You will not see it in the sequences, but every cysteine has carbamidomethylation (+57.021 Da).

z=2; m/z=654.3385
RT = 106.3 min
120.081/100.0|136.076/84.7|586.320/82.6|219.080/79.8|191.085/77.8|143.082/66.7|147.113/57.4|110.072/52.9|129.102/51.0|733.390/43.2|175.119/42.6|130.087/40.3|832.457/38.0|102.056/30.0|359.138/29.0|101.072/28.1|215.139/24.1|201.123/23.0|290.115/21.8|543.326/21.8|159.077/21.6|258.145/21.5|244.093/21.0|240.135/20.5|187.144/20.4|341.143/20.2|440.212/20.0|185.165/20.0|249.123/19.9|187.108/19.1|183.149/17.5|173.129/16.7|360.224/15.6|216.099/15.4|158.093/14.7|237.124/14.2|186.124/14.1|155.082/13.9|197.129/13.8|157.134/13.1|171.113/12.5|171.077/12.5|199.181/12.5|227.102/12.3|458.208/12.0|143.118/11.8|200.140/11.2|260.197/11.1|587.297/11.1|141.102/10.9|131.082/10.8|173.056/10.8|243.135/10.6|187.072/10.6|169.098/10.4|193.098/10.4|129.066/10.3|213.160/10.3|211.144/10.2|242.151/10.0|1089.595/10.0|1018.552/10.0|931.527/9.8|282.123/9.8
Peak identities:
y(1) +K 147.113
y(3) +NV 360.224
y(5) +PE 586.320
y(6) +F 733.390
y(7) +V 832.457
y(8) +V 931.527
y(9) +S 1018.552
y(10) +A 1089.595
b(2) +SM 219.080
b(3) +A 290.115
y(1)-H2O 129.102
y(1)-NH3 130.087
b(4)-H2O 359.138
b(5)-H2O 458.208
a(2) 191.085
int(ASV-H2O) 240.135
int(ASV) 258.145
int(PEN) 341.143
int(PENV) 440.212
imm E 102.056
imm F 120.081
First choice: SMASVVFPENVK (0.99)
Modifications: none
Precursor mass error: +2.5 ppm
Intensity explained: 49%
Cleavages seen: 8 of 11
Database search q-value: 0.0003
Source protein: DM13 domain-containing protein (XG314, G5EBU2)
Residues: 133-144
Organism: Caenorhabditis elegans
Neutral mass: 1306.662 Da
Residues whose order the peaks leave open: S1-M2, P8-E9, N10-V11

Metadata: Species listed for the study: Caenorhabditis elegans and Homo sapiens. Digestion enzyme: trypsin. Note that the data were acquired on Q Exactive HF with HCD fragmentation.